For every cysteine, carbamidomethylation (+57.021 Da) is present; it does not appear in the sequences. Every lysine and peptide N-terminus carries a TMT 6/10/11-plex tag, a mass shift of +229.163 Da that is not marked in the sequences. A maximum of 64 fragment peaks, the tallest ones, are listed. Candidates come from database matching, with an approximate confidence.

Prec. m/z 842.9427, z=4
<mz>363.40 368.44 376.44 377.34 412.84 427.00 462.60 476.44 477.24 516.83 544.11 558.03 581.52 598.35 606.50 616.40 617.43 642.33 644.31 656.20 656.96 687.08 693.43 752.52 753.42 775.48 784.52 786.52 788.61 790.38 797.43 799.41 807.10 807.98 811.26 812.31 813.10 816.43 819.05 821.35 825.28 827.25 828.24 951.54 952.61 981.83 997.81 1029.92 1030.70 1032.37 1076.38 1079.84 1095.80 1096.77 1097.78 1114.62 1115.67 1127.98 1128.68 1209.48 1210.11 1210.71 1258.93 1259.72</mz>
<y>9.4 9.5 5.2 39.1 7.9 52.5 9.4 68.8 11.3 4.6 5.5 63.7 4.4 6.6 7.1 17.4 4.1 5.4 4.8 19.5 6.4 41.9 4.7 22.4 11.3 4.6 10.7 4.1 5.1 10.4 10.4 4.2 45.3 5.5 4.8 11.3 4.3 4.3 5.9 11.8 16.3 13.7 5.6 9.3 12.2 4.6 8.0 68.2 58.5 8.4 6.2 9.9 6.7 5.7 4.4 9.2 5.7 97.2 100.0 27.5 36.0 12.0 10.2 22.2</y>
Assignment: NNASHVVYPVPGN[+0.9840]LEEEEWVRPVM[+15.9949]K (65%); else NNASHVVYPVPGNLEEEEWVRPVM[+15.9949]K at M+1 (25%)
Ions assigned (top candidate): 376.44 -> y1, 981.83 -> y14^2, 1029.92 -> y15^2, 687.08 -> y15^3, 1079.84 -> y16^2, 1127.98 -> y17^2, 752.52 -> y17^3, 1210.11 -> y18^2, 807.10 -> y18^3, 616.40 -> b4, 377.34 -> b5^2, 427.00 -> b6^2, 951.54 -> b7, 476.44 -> b7^2, 1114.62 -> b8, 558.03 -> b8^2, 606.50 -> b9^2, 656.20 -> b10^2, 790.38 -> b13^2, 598.35 -> b4-H2O, 617.43 -> b4 isotope, 1115.67 -> b8 isotope

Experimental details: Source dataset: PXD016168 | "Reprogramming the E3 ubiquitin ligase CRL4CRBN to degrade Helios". Biological source: Homo sapiens. Proteins were cut into peptides with trypsin. Acquired on Orbitrap Fusion Lumos with CID. Fragment m/z values are accurate only to about 0.5.